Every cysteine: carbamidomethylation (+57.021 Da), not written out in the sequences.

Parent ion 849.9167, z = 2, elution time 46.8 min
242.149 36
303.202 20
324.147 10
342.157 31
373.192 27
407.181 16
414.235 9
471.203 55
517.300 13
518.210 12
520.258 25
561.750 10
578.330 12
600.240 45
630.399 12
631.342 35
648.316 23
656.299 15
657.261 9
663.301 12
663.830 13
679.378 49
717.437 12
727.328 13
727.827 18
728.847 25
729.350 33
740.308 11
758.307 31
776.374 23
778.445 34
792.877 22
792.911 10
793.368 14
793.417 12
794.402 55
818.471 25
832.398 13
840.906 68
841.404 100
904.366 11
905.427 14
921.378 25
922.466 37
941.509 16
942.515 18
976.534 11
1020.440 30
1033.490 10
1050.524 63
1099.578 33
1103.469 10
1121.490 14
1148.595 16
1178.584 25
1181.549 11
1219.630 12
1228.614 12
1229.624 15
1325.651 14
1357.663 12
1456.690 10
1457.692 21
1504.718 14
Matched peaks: 303.202 y(3), 578.330 y(5), 679.378 y(6), 778.445 y(7), 941.509 y(8), 1099.578 y(10), 1228.614 y(11), 1357.663 y(12), 1504.718 y(13), 342.157 b(3), 471.203 b(4), 600.240 b(5), 657.261 b(6), 758.307 b(7), 921.378 b(8), 1020.440 b(9), 1121.490 b(10), 727.328 b(13) 2+, 414.235 y(4)-NH3, 324.147 b(3)-H2O, 740.308 b(7)-H2O, 1103.469 b(10)-H2O, 840.906 precursor-H2O 2+, 841.404 precursor-NH3 2+, 727.827 b(13) 2+ M+1, 942.515 y(8) M+1, 1229.624 y(11) M+1
Proposed peptides: {"HGFEEGTYVTFQGVK": "99%"}
Modifications: none
Elemental formula: C78H111N19O24
Precursor error: +8.2 ppm
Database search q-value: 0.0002
Order not fixed by the main ion series: H1-G2, F11-Q12, V14-K15
Likely co-fragmented peptide: LQMFQQQYNEQIK [z=2] - 242.149 b(2), 373.192 b(3), 517.300 y(4), 520.258 b(4), 631.342 y(5), 648.316 b(5), 776.374 b(6), 794.402 y(6), 922.466 y(7), 1050.524 y(8), 1178.584 y(9), 1181.549 b(9), 1325.651 y(10), 1456.690 y(11)

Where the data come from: Biological source: Adineta vaga. Enzyme: trypsin. Spectra were acquired on timsTOF Pro.